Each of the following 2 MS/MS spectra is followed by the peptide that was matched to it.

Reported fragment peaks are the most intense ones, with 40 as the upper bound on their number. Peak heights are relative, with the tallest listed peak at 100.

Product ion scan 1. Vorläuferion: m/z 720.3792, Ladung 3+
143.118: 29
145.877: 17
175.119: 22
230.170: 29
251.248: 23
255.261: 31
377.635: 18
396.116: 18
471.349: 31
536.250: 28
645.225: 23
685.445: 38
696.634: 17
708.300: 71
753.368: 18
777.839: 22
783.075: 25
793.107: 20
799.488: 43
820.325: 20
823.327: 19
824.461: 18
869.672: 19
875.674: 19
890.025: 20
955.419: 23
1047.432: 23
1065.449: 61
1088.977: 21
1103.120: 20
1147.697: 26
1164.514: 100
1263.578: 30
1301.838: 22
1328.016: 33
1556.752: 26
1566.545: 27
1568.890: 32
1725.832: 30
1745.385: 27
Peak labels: 175.119 y1+, 536.250 y4+, 708.300 y6+, 823.327 y7+, 1065.449 y9+, 1164.514 y10+, 1263.578 y11+, 471.349 b2+, 685.445 b4+, 799.488 b5+, 1047.432 y9-H2O+, 230.170 whole tag
Proposed sequence: IK(+229.16)VDNPVVELDGDEMTR (confidence 99%)
Modifications: a TMT 6/10/11-plex tag on K2 | Bonds covered: 10 of 16 | Order not shown by the fragments: I1-K2, V3-D4, E9-L10, G12-D13, E14-T16

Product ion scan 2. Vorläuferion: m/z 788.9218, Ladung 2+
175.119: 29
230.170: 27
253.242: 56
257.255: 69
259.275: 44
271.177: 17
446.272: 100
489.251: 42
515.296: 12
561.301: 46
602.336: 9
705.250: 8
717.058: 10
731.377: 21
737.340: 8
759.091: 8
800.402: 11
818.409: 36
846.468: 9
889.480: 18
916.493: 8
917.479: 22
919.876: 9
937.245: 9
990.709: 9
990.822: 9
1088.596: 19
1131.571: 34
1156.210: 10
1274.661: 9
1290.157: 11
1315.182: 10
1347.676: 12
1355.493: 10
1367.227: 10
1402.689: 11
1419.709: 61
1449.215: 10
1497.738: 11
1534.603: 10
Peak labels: 175.119 y1+, 446.272 y4+, 561.301 y5+, 846.468 y8+, 1088.596 y10+, 489.251 b3+, 602.336 b4+, 731.377 b5+, 818.409 b6+, 917.479 b7+, 1131.571 b9+, 271.177 y2-NH3+, 800.402 b6-H2O+, 889.480 a7+, 230.170 whole tag
Proposed sequence: (+229.16)-SGDLESVVN(+0.98)GTIR (confidence 99%)
Modifications: a TMT 6/10/11-plex tag on the N-terminus and deamidation on N9 | Bonds covered: 8 of 12 | Organism: Mytilus galloprovincialis | Order not shown by the fragments: S1-D3, G10-I12

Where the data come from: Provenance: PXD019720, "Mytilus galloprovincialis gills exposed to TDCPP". Material from Mytilus galloprovincialis was analysed. Mediterranean mussels were exposed for 7 and 28 days to seawater (control), an acetone solvent control, or 10 µg/L of the flame retardant TDCPP, and their gill proteomes were compared. Gill protein pools from the six treatments were labelled with TMT 6-plex, with one pool per treatment in each of three multiplexed experiments. Each experiment was split into eight high-pH reversed-phase fractions. Recorded for this sample: run type: fraction series; material: gills; mixed conditions: control, solvent control (acetone) and TDCPP 10 µg/L at 7 and 28 days; extract: high pH reversed-phase peptide fraction; fraction: fraction 1. Digestion of the proteins employed trypsin. Measurements were performed with LTQ Orbitrap Elite as the instrument.